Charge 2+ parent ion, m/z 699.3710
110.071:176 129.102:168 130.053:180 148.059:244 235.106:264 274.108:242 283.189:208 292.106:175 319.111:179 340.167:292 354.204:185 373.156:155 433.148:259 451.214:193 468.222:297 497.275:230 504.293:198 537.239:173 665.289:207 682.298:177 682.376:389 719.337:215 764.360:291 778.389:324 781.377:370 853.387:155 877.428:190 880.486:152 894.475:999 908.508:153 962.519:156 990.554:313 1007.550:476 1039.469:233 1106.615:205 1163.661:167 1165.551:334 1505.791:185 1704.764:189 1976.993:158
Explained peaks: 130.053 y1-H2O; 148.059 y1; 274.108 y3-H2O; 292.106 y3; 373.156 y4-H2O; 468.222 int(PGNAGA); 665.289 b8-NH3; 682.298 b8; 764.360 b9-NH3; 781.377 b9; 877.428 b10-NH3; 894.475 b10; 990.554 b11-NH3; 1007.550 b11; 1106.615 b12; 1163.661 b13
Assignment: VPGNAGADVLLVGSE 99%
PTMs: none
Formula: C60H100N16O22
Calculated mass: 1396.7198 Da
Backbone bonds with an ion: 7 of 14
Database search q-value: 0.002
Protein: Protein FAM234A (FAM234A, Q9H0X4)
Location: 334-348
Order taken from the database: V1-D8

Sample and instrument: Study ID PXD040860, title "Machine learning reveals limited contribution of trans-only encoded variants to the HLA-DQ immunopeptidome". Source organism: Homo sapiens. Conditions of this sample: run type: fraction series; strain: IHW09013; material: HLA-homozygous B lymphoblastoid cells; medium: RPMI with 15% fetal bovine serum and sodium pyruvate; extract: HLA-DQ-bound peptides (SPVL3 antibody affinity eluate); fraction: RP-HPLC fraction 22. Note that the peptides were measured with no protease digestion. Spectra were acquired on TripleTOF 5600.